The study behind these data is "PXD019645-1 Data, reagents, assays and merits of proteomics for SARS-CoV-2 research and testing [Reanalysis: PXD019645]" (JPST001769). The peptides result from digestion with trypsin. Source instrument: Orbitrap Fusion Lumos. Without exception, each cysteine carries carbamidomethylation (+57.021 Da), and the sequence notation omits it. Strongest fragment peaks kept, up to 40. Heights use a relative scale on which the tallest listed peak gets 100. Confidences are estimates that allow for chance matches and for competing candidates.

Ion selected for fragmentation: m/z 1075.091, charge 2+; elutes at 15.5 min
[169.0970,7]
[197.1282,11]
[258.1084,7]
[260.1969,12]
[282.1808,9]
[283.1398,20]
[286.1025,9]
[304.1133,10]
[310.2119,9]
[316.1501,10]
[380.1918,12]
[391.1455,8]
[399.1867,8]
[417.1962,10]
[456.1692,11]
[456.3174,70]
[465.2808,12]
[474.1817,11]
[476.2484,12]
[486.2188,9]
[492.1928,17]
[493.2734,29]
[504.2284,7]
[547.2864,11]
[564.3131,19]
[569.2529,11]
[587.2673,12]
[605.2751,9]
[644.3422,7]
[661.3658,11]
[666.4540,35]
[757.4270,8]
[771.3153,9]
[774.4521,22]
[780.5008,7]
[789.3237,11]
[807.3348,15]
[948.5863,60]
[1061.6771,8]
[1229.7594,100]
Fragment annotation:
- y2, 260.20
- y4, 456.32
- y6, 666.45
- y7, 780.50
- y9, 948.59
- y10, 1061.68
- y12, 1229.76
- b5, 492.19
- b6, 605.28
- b8, 807.33
- b3-H2O, 258.11
- b5-H2O, 474.18
- b6-H2O, 587.27
- b8-H2O, 789.32
- internal PA, 169.10
- internal PV, 197.13
- internal IPA, 282.18
- internal PAN, 283.14
- internal STD-H2O, 286.10
- internal STD, 304.11
- internal IPV, 310.21
- internal DLS, 316.15
- internal PANP, 380.19
- internal SSTD, 391.15
- internal STDL, 417.20
- internal PANPI, 493.27
- internal PALPAN, 564.31
Leading candidate: TSSTDLSDIPALPANPIPVIK 0.99
Modified residues: none | Molecular formula: C96H161N23O32 | Matched intensity: 80% | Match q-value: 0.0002 | Residues whose order the peaks leave open: T1-D5, S7-D8, P10-A11, P13-A14, P16-I17, P18-V19, I20-K21